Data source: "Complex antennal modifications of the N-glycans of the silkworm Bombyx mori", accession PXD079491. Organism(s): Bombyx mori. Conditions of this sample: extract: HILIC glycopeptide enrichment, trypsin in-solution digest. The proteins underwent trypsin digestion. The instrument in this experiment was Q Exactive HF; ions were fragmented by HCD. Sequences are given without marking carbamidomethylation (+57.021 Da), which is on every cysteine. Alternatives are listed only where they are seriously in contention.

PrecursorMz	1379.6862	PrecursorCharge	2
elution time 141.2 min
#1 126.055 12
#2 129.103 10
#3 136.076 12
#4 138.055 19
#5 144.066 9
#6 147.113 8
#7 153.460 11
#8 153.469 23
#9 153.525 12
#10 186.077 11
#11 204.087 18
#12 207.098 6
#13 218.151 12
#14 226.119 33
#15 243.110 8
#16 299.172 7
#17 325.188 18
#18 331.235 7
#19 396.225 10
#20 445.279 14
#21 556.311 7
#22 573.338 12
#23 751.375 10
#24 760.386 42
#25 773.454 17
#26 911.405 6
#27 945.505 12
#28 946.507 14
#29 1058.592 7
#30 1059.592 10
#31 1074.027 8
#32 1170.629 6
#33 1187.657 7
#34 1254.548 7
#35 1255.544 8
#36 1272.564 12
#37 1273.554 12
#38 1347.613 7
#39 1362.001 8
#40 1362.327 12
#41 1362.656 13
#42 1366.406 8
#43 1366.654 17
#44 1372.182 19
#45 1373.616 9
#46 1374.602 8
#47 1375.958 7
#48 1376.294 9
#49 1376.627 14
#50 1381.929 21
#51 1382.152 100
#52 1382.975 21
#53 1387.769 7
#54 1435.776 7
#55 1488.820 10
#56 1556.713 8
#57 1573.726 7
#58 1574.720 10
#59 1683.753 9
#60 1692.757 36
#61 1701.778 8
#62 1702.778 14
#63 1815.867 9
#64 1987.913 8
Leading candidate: GIQSVEHCCSITSLQLGDSIQNIAK, probability 90%
Error: +5.5 ppm
Cleavages seen: 11 of 24
Measured neutral mass: 2757.358 Da
Ions assigned: y1-H2O 129.10, y1 147.11, y2 218.15, b3 299.17, y3 331.24, y4 445.28, y5-NH3 556.31, y5 573.34, b7 751.38, y7 773.45, b8 911.41, y9 945.51, y9 iso1 946.51, y10 1058.59, b15-NH3 1683.75